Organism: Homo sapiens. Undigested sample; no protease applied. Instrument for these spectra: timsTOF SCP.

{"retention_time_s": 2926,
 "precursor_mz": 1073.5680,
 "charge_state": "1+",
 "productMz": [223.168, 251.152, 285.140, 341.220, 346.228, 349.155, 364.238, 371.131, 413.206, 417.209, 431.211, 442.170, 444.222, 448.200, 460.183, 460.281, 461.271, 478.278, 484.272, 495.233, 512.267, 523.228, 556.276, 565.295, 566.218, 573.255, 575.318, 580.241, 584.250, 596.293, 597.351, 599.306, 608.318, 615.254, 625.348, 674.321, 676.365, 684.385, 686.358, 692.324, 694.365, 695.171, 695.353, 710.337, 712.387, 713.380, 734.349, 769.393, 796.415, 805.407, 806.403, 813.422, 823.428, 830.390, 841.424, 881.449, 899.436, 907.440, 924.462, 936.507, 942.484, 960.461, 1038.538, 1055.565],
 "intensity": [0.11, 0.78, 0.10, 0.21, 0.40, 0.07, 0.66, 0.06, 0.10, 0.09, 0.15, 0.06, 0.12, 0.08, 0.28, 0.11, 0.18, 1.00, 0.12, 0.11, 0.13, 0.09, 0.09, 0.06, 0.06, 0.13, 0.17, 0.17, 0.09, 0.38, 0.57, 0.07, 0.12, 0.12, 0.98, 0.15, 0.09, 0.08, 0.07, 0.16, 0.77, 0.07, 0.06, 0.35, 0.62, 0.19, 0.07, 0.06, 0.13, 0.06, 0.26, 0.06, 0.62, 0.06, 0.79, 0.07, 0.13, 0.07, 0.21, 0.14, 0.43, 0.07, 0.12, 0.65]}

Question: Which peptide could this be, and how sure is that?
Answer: {"HLINFSETL": 0.99}

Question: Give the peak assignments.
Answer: 251.152 [b2+], 341.220 [int. LIN], 349.155 [int. NFS], 364.238 [b3+], 431.211 [y4-H2O+], 478.278 [b4+], 596.293 [y5+], 597.351 [a5+], 608.318 [b5-NH3+], 625.348 [b5+], 684.385 [a6+], 692.324 [y6-H2O+], 694.365 [b6-H2O+], 695.353 [b6-NH3+], 710.337 [y6+], 712.387 [b6+], 713.380 [b6+ isotope], 805.407 [y7-H2O+], 806.403 [y7-NH3+], 813.422 [a7+], 823.428 [y7+], 841.424 [b7+], 924.462 [b8-H2O+], 936.507 [y8+], 942.484 [b8+], 1055.565 [prec-H2O+]

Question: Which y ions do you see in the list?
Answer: y5, y6, y7 and y8.

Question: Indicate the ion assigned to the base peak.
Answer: m/z 478.278 is due to b4+, that is, the first 4 residues (HLIN), charge 1+.

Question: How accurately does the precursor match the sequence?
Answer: The computed m/z is 1073.5626; the error is therefore +5.0 ppm.